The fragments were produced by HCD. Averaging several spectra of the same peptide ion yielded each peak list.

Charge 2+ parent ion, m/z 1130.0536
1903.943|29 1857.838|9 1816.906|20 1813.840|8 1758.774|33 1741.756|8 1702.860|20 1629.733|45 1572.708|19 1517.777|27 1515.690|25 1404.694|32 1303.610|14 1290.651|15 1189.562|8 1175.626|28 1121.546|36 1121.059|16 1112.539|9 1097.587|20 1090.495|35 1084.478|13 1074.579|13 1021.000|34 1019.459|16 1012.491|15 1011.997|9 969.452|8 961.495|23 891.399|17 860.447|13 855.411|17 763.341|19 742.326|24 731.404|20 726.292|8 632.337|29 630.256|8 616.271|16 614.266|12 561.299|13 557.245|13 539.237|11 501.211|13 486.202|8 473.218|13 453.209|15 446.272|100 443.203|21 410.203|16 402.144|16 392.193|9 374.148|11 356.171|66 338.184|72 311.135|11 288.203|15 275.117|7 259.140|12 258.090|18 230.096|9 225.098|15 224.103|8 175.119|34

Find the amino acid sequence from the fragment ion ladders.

The precursor is at m/z 1130.0536, its charge is 2+, and its neutral mass is 2258.093 Da.

Series: y; read from: C-terminus; start: water plus a proton (19.018):
y1 175.119: +156.101 = R
y2 288.203: +113.084 = L/I
y4 446.272: +158.069 = perhaps A + S, or G + T (order unknown)
y5 561.299: +115.027 = D
y6 632.337: +71.038 = A
y7 731.404: +99.067 = V
y8 860.447: +129.043 = E
y9 961.495: +101.048 = T
y10 1074.579: +113.084 = L/I
y11 1175.626: +101.047 = T
y12 1290.651: +115.025 = D
y13 1404.694: +114.043 = N
y14 1517.777: +113.083 = L/I
y16 1702.860: +185.083 = perhaps A + N, or G + Q (order unknown)
y17 1816.906: +114.046 = N
y18 1903.943: +87.037 = S
The gap from the last y ion to the whole peptide (MH+) is 355.16, which corresponds to a gap, left open

In the b series, reading runs from the N-terminus and begins at a proton (1.007):
b(n) 356.171: +355.164 = a gap, left open
b(n) 443.203: +87.032 = S
b(n) 557.245: +114.042 = N
b(n) 614.266: +57.021 = G
b(n) 742.326: +128.060 = Q
b(n) 855.411: +113.085 = L/I
b(n) 969.452: +114.041 = N
b(n) 1084.478: +115.026 = D
b(n) 1813.840: +729.362 = a gap, left open

Combined: (355.164 Da)SNGQLNDTLTEVAD(158.069 Da)LR. These steps give only the mass of each gap. Read L as L or I.

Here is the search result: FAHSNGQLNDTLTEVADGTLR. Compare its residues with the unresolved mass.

The gap of 355.164 is FAH, calculated 355.164.
The gap of 158.069 is GT, calculated 158.069.
Calculated mass 2258.093 Da; observed 2258.093 Da.

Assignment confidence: near certain, 99%
Annotation: y1 = 175.119 | int(HS) = 225.098 | y2 = 288.203 | b3 = 356.171 | b4 = 443.203 | y4 = 446.272 | b5-18 = 539.237 | b5 = 557.245 | y5 = 561.299 | b6 = 614.266 | y6 = 632.337 | y7 = 731.404 | b7 = 742.326 | b8 = 855.411 | y8 = 860.447 | y9 = 961.495 | b9 = 969.452 | y19-18^2 = 1011.997 | y19-17^2 = 1012.491 | y19^2 = 1021.000 | y10 = 1074.579 | b10 = 1084.478 | prec-17^2 = 1121.546 | y11 = 1175.626 | y12 = 1290.651 | y13 = 1404.694 | y14 = 1517.777 | y16 = 1702.860 | b17 = 1813.840 | y17 = 1816.906 | y18 = 1903.943